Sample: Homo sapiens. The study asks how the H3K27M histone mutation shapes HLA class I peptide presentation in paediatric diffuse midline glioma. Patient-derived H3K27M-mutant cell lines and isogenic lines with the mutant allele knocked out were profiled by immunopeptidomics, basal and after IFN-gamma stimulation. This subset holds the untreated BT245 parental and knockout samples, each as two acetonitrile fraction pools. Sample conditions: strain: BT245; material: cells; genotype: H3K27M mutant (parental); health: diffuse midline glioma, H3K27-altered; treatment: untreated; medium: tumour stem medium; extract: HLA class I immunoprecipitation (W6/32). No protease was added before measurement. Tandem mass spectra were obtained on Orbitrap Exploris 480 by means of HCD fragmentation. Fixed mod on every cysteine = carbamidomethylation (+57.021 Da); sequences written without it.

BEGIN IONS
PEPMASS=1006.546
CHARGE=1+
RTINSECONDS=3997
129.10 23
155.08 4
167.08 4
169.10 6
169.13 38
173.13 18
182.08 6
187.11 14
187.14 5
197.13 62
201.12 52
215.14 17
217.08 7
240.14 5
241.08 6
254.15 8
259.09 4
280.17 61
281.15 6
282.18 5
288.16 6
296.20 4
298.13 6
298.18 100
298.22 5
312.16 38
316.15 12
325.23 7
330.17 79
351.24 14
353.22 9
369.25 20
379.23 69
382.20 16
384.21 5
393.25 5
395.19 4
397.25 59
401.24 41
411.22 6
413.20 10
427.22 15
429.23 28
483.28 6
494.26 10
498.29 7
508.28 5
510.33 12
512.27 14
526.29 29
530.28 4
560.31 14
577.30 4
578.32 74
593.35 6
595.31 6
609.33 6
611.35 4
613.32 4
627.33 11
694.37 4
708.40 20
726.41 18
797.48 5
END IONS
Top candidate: ITDVPVTVY 99%
Modifications: none; Molecular formula: C47H75N9O15; Calculated monoisotopic mass: 1005.5383 Da; Explained intensity: 55%; From protein: Protein FAM229B (FAM229B, Q4G0N7); Species: Homo sapiens; Precursor neutral mass: 1005.539 Da
Ions assigned:
298.18,internal-PVT
330.17,b_3
578.32,y_5
280.17,internal-PVT-H2O
397.25,internal-VPVT
401.24,a_4
312.16,internal-DVP
526.29,b_5
429.23,b_4
708.40,b_7-H2O
726.41,b_7
215.14,b_2
382.20,y_3
560.31,y_5-H2O
316.15,internal-TDV
413.20,internal-TDVP
498.29,a_5
281.15,y_2
182.08,y_1
508.28,b_5-H2O
187.14,a_2
296.20,internal-VPV